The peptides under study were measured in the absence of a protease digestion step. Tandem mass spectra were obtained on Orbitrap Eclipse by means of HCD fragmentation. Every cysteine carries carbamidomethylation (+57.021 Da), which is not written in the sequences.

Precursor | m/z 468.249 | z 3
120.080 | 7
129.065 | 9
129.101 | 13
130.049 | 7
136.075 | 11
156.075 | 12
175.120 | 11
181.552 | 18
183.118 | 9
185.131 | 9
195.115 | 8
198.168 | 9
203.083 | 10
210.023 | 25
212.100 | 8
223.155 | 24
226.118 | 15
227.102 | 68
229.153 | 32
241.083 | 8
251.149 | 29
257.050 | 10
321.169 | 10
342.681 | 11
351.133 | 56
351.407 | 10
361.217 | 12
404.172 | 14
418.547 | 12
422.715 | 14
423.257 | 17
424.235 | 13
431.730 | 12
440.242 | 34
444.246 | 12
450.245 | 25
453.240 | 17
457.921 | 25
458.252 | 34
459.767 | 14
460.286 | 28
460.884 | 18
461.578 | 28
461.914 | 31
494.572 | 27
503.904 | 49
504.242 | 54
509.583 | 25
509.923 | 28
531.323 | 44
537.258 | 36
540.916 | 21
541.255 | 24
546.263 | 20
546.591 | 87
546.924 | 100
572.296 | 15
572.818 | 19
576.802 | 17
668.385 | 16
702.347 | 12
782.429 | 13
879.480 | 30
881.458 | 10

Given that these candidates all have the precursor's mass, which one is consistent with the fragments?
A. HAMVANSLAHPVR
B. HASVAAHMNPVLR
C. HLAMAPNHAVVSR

The answer is C. How many b and y ions does each candidate match? 1 for A, 1 for B and 10 for C.

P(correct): 99%
Identified fragments: {"175.120": "y1", "223.155": "a2", "251.149": "b2", "361.217": "y3", "431.730": "y8-NH3²⁺", "440.242": "y8²⁺", "460.286": "y4", "531.323": "y5", "576.802": "y11²⁺", "668.385": "y6", "782.429": "y7", "879.480": "y8"}